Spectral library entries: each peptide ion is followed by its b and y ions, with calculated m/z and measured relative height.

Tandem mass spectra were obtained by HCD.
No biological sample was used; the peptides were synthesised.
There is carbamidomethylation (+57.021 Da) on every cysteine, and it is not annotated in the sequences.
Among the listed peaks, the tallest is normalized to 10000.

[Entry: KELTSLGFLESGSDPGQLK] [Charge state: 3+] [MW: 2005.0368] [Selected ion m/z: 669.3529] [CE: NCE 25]
# mz  RelativeIntensity  Annotation
147.113  600  y1
258.145  200  b2
260.197  900  y2
271.668  700  y5²⁺
329.182  100  y6²⁺
365.211  300  b7²⁺
371.229  700  b3
372.698  100  y7²⁺
388.255  100  y3
438.745  900  b8²⁺
444.725  1000  y9²⁺
445.277  300  y4
472.277  800  b4
495.287  1000  b9²⁺
509.246  300  y10²⁺
542.330  10000  y5
559.309  400  b5
559.808  1200  b10²⁺
565.788  400  y11²⁺
603.324  600  b11²⁺
631.835  100  b12²⁺
657.357  1801  y6
672.393  1300  b6
675.351  300  b13²⁺
724.375  300  y14²⁺
729.414  3601  b7
732.864  300  b14²⁺
744.389  2200  y7
801.410  5698  y8
818.415  200  y16²⁺
876.483  8901  b8
888.442  7700  y9
930.473  200  b18²⁺
989.567  3899  b9
1017.485  4099  y10
1118.609  1801  b10
1130.569  600  y11
1205.641  100  b11
1464.722  200  b14

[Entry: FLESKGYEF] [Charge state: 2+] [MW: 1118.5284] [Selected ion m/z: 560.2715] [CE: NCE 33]
# mz  RelativeIntensity  Annotation
166.086  6499  y1
261.160  5000  b2
295.129  300  y2
390.202  800  b3
458.192  100  y3
643.309  3201  y5
662.351  500  b6
730.341  4800  y6
825.414  600  b7
859.383  10000  y7
954.457  1100  b8
972.467  2700  y8

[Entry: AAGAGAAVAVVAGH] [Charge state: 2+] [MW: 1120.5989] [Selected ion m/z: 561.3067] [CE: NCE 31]
# mz  RelativeIntensity  Annotation
143.081  3301  b2
156.077  2500  y1
200.103  10000  b3
213.098  2500  y2
271.140  3601  b4
284.135  4600  y3
328.162  4700  b5
383.204  4900  y4
399.199  3201  b6
470.236  1400  b7
482.272  3601  y5
490.270  500  y12²⁺
525.788  1000  y13²⁺
553.309  8501  y6
569.304  900  b8
640.341  400  b9
652.378  6299  y7
723.415  7300  y8
794.452  2200  y9
851.473  8701  y10
922.510  1000  y11
979.532  2700  y12

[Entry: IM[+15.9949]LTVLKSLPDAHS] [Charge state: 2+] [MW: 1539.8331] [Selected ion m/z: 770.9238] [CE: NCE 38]
# mz  RelativeIntensity  Annotation
106.050  400  y1
243.109  6499  y2
261.127  10000  b2
314.146  2400  y3
374.211  1899  b3
475.258  1300  b4
526.226  7798  y5
574.327  800  b5
639.310  1600  y6
726.342  1700  y7
854.437  1600  y8
967.521  1500  y9
1066.589  600  y10
1167.637  800  y11

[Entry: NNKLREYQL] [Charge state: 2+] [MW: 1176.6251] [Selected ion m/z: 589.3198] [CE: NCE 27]
# mz  RelativeIntensity  Annotation
229.093  2222  b2
260.160  1111  y2
459.743  1111  b7²⁺
475.277  2222  y7²⁺
523.773  10000  b8²⁺
532.298  2222  y8²⁺
708.367  2222  y5
821.452  5557  y6
918.479  2222  b7
949.547  3333  y7

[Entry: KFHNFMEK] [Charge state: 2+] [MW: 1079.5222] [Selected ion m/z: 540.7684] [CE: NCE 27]
# mz  RelativeIntensity  Annotation
147.113  3000  y1
276.171  1899  b2
337.674  300  b5²⁺
403.187  3701  y6²⁺
407.196  700  y3
413.230  1000  b3
467.716  1300  b7²⁺
476.721  3601  y7²⁺
527.273  300  b4
554.264  1000  y4
668.307  3301  y5
674.341  400  b5
805.381  10000  b6
934.424  3601  b7
952.435  8301  y7

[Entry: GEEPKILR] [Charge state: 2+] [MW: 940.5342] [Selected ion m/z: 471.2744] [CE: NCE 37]
# mz  RelativeIntensity  Annotation
175.119  2200  y1
187.071  4700  b2
265.195  200  y4²⁺
288.203  1899  y2
313.721  3501  y5²⁺
316.114  200  b3
401.287  3401  y3
529.382  3201  y4
626.435  10000  y5
654.346  100  b6
755.477  1600  y6

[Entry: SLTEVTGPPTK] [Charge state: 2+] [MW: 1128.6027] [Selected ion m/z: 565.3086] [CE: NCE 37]
# mz  RelativeIntensity  Annotation
147.113  700  y1
201.123  6802  b2
248.160  600  y2
300.671  200  y6²⁺
302.171  1700  b3
345.213  2200  y3
431.214  700  b4
442.266  10000  y4
499.287  6401  y5
600.335  7598  y6
699.404  4800  y7
828.446  2200  y8
929.494  4399  y9

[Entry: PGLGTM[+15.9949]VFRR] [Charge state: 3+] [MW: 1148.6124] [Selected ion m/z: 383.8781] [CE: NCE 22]
# mz  RelativeIntensity  Annotation
155.081  1000  b2
175.119  200  y1
268.166  200  b3
413.224  100  y6²⁺
441.734  1700  y7²⁺
498.276  2500  y8²⁺
526.787  10000  y9²⁺

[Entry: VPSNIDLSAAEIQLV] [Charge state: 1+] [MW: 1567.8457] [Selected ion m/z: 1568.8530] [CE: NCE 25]
# mz  RelativeIntensity  Annotation
511.287  800  b5
626.314  1300  b6
739.398  2900  b7
826.430  1500  b8
897.468  2800  b9
943.546  700  y9
968.505  3401  b10
1097.547  9302  b11
1210.631  10000  b12
1338.690  6099  b13
1451.774  6299  b14

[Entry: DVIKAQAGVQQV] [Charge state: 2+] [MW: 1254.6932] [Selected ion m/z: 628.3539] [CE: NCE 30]
# mz  RelativeIntensity  Annotation
118.086  1000  y1
215.103  5801  b2
246.145  8799  y2
328.187  2500  b3
363.711  400  b7²⁺
374.203  3101  y3
392.222  2100  b8²⁺
441.756  2400  b9²⁺
505.785  800  b10²⁺
527.319  3101  b5
530.293  500  y5
569.814  2600  b11²⁺
601.330  1200  y6
655.377  4600  b6
726.414  3899  b7
729.389  500  y7
783.436  7798  b8
882.504  10000  b9
928.521  2600  y9
1010.563  6001  b10
1041.605  1600  y10

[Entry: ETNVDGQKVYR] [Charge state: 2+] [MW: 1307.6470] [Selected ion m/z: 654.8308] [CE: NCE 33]
# mz  RelativeIntensity  Annotation
175.119  2000  y1
338.182  1700  y2
345.140  1100  b3
437.251  2500  y3
482.764  1400  y8²⁺
539.786  1200  y9²⁺
565.346  1801  y4
590.309  1400  y10²⁺
750.426  6001  y6
865.453  10000  y7
964.521  2000  y8
1078.564  2600  y9